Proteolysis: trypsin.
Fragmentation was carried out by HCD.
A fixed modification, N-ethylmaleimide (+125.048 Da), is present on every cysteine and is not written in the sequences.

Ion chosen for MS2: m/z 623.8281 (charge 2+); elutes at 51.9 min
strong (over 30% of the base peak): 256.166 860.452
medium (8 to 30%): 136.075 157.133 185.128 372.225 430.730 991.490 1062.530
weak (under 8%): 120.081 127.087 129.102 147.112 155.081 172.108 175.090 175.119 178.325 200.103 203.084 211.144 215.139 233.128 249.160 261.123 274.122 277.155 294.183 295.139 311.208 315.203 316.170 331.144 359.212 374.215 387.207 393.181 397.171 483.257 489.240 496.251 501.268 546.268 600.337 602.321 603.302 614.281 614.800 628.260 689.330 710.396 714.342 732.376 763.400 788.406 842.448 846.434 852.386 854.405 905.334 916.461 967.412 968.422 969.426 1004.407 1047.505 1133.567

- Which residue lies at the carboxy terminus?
  K, lysine.

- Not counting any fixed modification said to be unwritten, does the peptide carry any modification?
  Negative.

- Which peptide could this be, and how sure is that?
  LAAMPYVEGPAK (high, 99%)

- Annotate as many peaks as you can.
  127.087 (internal-GP-28), 129.102 (y1-18), 136.075 (imm Y), 147.112 (y1), 155.081 (internal-GP), 157.133 (a2), 175.090 (internal-AM-28), 185.128 (b2), 203.084 (internal-AM), 233.128 (internal-PY-28), 256.166 (b3), 261.123 (internal-PY), 274.122 (internal-AAM), 315.203 (y3), 359.212 (a4), 372.225 (y4), 387.207 (b4), 430.730 (y8^2), 483.257 (y5-18), 496.251 (y9^2), 501.268 (y5), 600.337 (y6), 763.400 (y7), 842.448 (y8-18), 860.452 (y8), 991.490 (y9), 1062.530 (y10), 1133.567 (y11)
Probable co-eluting peptide: QAMQWLDAQR (2+), giving 175.119 (y1), 200.103 (b2), 331.144 (b3), 374.215 (y3), 489.240 (y4), 788.406 (y6), 916.461 (y7), 1047.505 (y8)